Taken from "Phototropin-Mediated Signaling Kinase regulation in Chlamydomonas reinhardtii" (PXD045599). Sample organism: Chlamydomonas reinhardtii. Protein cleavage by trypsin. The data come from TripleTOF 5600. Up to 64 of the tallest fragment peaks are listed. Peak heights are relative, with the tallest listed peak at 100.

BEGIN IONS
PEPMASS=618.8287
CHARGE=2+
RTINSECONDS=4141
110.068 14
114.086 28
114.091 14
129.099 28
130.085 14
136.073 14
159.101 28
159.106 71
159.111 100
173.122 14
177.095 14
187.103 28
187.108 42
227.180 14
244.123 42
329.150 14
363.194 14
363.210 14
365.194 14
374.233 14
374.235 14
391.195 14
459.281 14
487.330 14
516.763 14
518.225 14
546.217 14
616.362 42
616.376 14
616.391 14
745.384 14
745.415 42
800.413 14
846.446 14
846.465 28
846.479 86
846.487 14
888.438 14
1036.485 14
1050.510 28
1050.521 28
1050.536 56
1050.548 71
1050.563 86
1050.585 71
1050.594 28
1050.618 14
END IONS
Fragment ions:
mz,ion
374.235,y3+ +LNK
487.330,y4+ +L
616.362,y5+ +E
745.415,y6+ +E
846.465,y7+ +T
1050.548,y9+ +GF
187.108,b2+ +SV
391.195,b4+ +GF
130.085,y1-NH3+
516.763,y9-H2O++
159.111,a2+
Hits:
1) SVGFTEELLNK | 99%
Formula: C55H89N13O19
Calculated mass: 1235.6398 Da
Share of listed intensity explained: 30%
Bond coverage: 6 of 10
Protein: Elongation factor 3 (CHLRE_04g222700v5, A8ISZ1)
Location: 549-559
Cleavage: one end was not made by the enzyme